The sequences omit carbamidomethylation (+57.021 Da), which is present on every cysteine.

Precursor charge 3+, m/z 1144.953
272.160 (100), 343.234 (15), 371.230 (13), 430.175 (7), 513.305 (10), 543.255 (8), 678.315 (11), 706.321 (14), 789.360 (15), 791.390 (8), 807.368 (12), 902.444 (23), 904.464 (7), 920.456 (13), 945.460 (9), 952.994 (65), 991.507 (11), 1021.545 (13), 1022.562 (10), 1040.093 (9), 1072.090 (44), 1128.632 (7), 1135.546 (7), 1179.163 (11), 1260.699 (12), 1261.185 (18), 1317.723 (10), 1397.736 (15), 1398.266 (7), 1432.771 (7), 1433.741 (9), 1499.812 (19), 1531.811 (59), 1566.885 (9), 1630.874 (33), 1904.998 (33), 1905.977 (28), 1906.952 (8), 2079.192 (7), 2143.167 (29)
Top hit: TGLVPTACLYTIPSVTKPSTQLLSLLAM(+15.99)SPEK (fairly confident, 90%)
Mods: oxidation on M28
Elemental formula: C153H258N36O48S2
Theoretical neutral mass: 3431.8296 Da
Share of listed intensity explained: 58%
Backbone bonds with an ion: 11 of 31
Neutral mass: 3431.837 Da
Fragment ions: 272.160 b3+ | 1531.811 y28++ | 1072.090 y20++ | 1630.874 y15+ | 2143.167 y20+ | 1499.812 y28-CH4SO++ | 343.234 a4+ | 706.321 internal PTACLY | 371.230 b4+ | 1260.699 y23++ | 991.507 y9+ | 1179.163 y22++ | 678.315 y6+ | 513.305 internal PSVTK | 1566.885 y15-CH4SO+ | 1040.093 y20-CH4SO++ | 791.390 y7+ | 1432.771 y26++ | 430.175 internal PTAC | 1128.632 y21++

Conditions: The sample was sourced from Mus musculus. Sample details: strain: C57BL/6; material: jejunum enterocytes. Enzymatic digestion was performed using trypsin. The data were collected using HCD fragmentation.